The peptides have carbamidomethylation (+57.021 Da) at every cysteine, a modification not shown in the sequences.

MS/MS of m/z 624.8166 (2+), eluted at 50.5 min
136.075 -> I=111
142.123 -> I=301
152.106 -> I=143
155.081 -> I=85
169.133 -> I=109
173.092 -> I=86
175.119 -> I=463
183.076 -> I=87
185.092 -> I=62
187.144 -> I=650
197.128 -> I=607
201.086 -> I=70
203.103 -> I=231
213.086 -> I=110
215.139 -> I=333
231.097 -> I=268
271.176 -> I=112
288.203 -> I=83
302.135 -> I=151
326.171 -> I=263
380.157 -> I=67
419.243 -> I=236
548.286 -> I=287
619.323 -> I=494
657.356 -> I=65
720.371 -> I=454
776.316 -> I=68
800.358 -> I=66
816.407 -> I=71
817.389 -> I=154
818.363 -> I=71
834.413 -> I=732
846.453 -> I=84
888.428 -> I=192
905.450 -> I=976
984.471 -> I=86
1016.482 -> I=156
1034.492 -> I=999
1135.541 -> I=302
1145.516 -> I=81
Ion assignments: internal TA-18 = 155.08; internal TA = 173.09; y1 = 175.12; internal EA-18 = 183.08; a2 = 187.14; b2-18 = 197.13; internal EA = 201.09; internal TE-28 = 203.10; internal TE-18 = 213.09; b2 = 215.14; internal TE = 231.10; y2-17 = 271.18; y2 = 288.20; internal TEA = 302.14; b3-18 = 326.17; y3 = 419.24; y4 = 548.29; y5 = 619.32; y6 = 720.37; y7-18 = 816.41; y7-17 = 817.39; y7 = 834.41; y8-17 = 888.43; y8 = 905.45; y9-18 = 1016.48; y9 = 1034.49; y10 = 1135.54
Sequence: LTEANTAEMLR
Reliability: 99%
Formula: C51H89N15O19S
Calculated mass: 1247.6180 Da
Error: +0.5 ppm
Matched intensity: 87%
Backbone bonds with an ion: 10 of 10
Protein match: Signal recognition particle protein (ffh, Q1LIR0)
Order not fixed by the main ion series: none

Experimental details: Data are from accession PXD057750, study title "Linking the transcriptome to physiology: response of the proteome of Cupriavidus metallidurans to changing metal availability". Species sampled: Cupriavidus metallidurans CH34. Conditions of this sample: medium: Tris-buffered mineral salt medium with sodium gluconate. The proteins were cleaved with trypsin. MS2 spectra: HCD, acquired on Orbitrap Exploris 480.